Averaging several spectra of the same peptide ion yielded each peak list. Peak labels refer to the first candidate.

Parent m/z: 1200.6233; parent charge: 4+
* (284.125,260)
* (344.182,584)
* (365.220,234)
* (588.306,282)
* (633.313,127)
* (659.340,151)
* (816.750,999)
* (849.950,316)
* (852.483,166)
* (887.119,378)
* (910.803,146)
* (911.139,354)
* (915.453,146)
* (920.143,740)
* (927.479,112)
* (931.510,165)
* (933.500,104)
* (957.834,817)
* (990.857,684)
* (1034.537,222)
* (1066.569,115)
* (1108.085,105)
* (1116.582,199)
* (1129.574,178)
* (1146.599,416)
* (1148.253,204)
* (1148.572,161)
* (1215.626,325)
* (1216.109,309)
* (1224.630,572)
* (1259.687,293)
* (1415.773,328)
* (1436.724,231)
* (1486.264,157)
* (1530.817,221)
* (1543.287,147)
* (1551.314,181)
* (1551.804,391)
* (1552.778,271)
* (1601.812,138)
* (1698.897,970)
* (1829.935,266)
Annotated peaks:
816.750: b20 3+
1698.897: y16
957.834: b24 3+
920.143: b23 3+
990.857: b25 3+
1224.630: b20 2+
1146.599: y10
1551.804: b41 3+
887.119: b22 3+
1415.773: y13
1215.626: b20-H2O 2+
849.950: y16 2+
1216.109: b20-NH3 2+
1259.687: y11
1829.935: y17
284.125: internal PAD
1034.537: b26 3+
1530.817: y14
1116.582: b18 2+
1551.314: b26 2+
1129.574: y10-NH3
931.510: y8
915.453: y17 2+
1601.812: y15
633.313: y5
1108.085: b18-NH3 2+
Best hit: TFNEFFVRPLRDEVRPIDTDPNVLVMPADGVISQLGKIEEDK (very likely)
Modified residues: none; Molecular formula: C214H340N56O67S; Intensity explained: 74%; Cleavages seen: 15 of 41; Source protein: Phosphatidylserine decarboxylase proenzyme (psd, P0A8K1); Position in protein: 62-103; Stretches of unproven order: T1-D18, T19-D20, P21-N22, G30-V31, S33-Q34, L35-K37, I38-D41

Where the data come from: Organism of origin: Escherichia coli. Precursors were fragmented using HCD.